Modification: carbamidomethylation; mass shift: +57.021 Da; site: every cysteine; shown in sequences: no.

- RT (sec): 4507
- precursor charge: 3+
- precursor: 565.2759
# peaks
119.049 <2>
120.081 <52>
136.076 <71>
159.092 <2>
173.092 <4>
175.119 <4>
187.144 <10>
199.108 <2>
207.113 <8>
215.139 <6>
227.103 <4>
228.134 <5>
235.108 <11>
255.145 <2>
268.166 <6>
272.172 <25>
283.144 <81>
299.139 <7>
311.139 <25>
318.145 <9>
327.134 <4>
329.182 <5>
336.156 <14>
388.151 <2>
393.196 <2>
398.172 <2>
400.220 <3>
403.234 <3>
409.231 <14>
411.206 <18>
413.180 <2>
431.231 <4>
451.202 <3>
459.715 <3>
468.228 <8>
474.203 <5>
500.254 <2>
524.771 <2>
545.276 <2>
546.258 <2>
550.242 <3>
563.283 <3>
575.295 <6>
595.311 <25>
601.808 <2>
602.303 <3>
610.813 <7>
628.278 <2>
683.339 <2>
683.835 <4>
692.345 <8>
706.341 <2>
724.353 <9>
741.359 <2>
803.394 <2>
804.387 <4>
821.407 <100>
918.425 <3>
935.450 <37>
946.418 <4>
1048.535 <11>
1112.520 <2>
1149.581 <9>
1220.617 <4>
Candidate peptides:
* FYYATLNPEWHPR (almost certain)
PTMs: none; Chemical formula: C82H108N20O20; Cleavages seen: 11 of 12; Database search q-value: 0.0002; Precursor neutral mass: 1692.806 Da
What each peak is: 120.08 [F immonium], 136.08 [Y immonium], 159.09 [W immonium], 173.09 [int(AT)], 175.12 [y1], 187.14 [int(TL-CO)], 199.11 [int(PE-CO)], 207.11 [int(YA-CO)], 215.14 [int(TL)], 227.10 [int(PE)], 228.13 [int(LN)], 235.11 [int(YA)], 255.15 [y2-NH3], 272.17 [y2], 283.14 [a2], 299.14 [int(YY-CO)], 311.14 [b2], 318.15 [int(YAT-H2O)], 327.13 [int(YY)], 329.18 [int(TLN)], 336.16 [int(YAT)], 398.17 [int(YYA)], 400.22 [int(ATLN)], 409.23 [y3], 411.21 [y6++], 413.18 [int(PEW)], 459.72 [y7-NH3++], 468.23 [y7++], 474.20 [b3], 524.77 [y8++], 550.24 [int(PEWH)], 575.30 [y9++], 595.31 [y4], 601.81 [y10-H2O++], 602.30 [y10-NH3++], 610.81 [y10++], 628.28 [b5-H2O], 683.34 [y11-H2O++], 683.84 [y11-NH3++], 692.35 [y11++], 706.34 [y5-H2O], 724.35 [y5], 741.36 [b6-H2O], 803.39 [y6-H2O], 804.39 [y6-NH3], 821.41 [y6], 918.43 [y7-NH3], 935.45 [y7], 1048.54 [y8], 1149.58 [y9], 1220.62 [y10]

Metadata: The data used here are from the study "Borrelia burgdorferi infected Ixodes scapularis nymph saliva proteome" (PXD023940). Digested with trypsin. Data acquired on Q Exactive.